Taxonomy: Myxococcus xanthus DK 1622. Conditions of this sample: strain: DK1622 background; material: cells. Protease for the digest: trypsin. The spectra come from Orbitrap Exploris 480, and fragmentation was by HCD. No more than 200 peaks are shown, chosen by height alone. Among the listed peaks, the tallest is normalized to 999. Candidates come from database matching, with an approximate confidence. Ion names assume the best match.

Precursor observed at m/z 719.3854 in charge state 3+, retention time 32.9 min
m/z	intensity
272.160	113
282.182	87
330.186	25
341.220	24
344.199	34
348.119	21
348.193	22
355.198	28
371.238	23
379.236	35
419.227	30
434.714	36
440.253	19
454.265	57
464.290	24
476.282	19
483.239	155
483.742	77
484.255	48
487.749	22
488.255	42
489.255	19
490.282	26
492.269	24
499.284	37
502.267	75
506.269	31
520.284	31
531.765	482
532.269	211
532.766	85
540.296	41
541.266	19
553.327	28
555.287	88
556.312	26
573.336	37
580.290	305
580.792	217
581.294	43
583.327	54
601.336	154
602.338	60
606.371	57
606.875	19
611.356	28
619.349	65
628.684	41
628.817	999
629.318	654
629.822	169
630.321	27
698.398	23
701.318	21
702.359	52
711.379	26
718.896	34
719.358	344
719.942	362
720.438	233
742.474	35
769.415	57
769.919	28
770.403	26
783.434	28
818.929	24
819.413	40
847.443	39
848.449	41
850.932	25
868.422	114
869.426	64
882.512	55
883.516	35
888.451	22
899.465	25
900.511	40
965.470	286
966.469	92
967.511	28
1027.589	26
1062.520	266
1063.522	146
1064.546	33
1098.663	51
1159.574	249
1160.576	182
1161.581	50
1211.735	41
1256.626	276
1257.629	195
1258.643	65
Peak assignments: 272.160 = b3 | 282.182 = int PAL | 348.193 = int FTV | 379.236 = int PALP | 419.227 = b4 | 434.714 = y8++ | 483.239 = y9++ | 483.742 = y9++ 13C | 502.267 = b5-H2O | 520.284 = b5 | 531.765 = y10++ | 532.269 = y10++ 13C | 532.766 = y10++ 13C2 | 555.287 = y5 | 573.336 = int PALPPP | 580.290 = y11++ | 580.792 = y11++ 13C | 581.294 = y11++ 13C2 | 601.336 = b6-H2O | 602.338 = b6-H2O 13C | 619.349 = b6 | 628.817 = y12++ | 629.318 = y12++ 13C | 629.822 = y12++ 13C2 | 630.321 = y12++ 13C3 | 698.398 = b7-H2O | 769.415 = y15++ | 769.919 = y15++ 13C | 818.929 = y16++ | 868.422 = y8 | 869.426 = y8 13C | 882.512 = b9-H2O | 883.516 = b9-H2O 13C | 900.511 = b9 | 965.470 = y9 | 966.469 = y9 13C | 1062.520 = y10 | 1063.522 = y10 13C | 1159.574 = y11 | 1160.576 = y11 13C | 1161.581 = y11 13C2 | 1256.626 = y12 | 1257.629 = y12 13C | 1258.643 = y12 13C2
Candidate sequences: {"SAIFTVPALPPPPPSEPGPER": 0.99}
PTMs: none | Monoisotopic mass: 2155.1314 Da | Precursor mass error: +1.4 ppm | Species: Myxococcus xanthus